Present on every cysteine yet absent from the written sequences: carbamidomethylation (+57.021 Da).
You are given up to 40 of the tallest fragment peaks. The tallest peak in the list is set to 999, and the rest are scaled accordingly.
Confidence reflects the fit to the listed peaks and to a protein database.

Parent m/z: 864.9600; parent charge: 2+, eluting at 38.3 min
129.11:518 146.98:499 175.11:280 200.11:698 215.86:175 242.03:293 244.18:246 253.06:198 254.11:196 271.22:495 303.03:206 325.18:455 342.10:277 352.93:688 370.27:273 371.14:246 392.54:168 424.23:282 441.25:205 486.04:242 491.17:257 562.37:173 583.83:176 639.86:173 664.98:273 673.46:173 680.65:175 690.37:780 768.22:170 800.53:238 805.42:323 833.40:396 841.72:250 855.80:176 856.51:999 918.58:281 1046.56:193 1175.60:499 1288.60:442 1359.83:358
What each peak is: y1-H2O+ 129.11, y1+ 146.98, b2+ 200.11, y2-H2O+ 244.18, b3-H2O+ 253.06, b3+ 271.22, a4+ 342.10, b4+ 370.27, b5-NH3+ 424.23, b5+ 441.25, y5+ 491.17, y6+ 562.37, y8-NH3+ 673.46, y14++ 680.65, y8+ 690.37, y9+ 805.42, p-H2O++ 855.80, y10+ 918.58, y11+ 1046.56, y12+ 1175.60, y13+ 1288.60, y14+ 1359.83
ID: QAAVAIEKLDAGATGADK
Est. probability: 99%
Modified residues: none; Elemental formula: C73H125N21O27; Calculated monoisotopic mass: 1727.9054 Da; Error: +0.0 ppm; Explained intensity: 57%; Bonds covered: 12 of 17; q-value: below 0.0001; Protein: Broad-specificity linear acyl-CoA dehydrogenase FadE5 (fadE5, Q3L887); Location: 551-568; Protein's organism: Mycolicibacterium smegmatis; Observed mass: 1727.905 Da; Residues the ladder does not order: Q1-A2, A11-G12, T14-D17

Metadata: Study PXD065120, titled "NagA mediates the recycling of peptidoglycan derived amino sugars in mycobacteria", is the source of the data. The specimen is from Mycolicibacterium smegmatis. The sample: material: whole cells; medium: Middlebrook 7H9; time: mid-exponential phase (OD600 0.8); genotype: wild type. Proteolysis: trypsin. Instrument for these spectra: Orbitrap Fusion. Fragment tolerance: 0.5 m/z.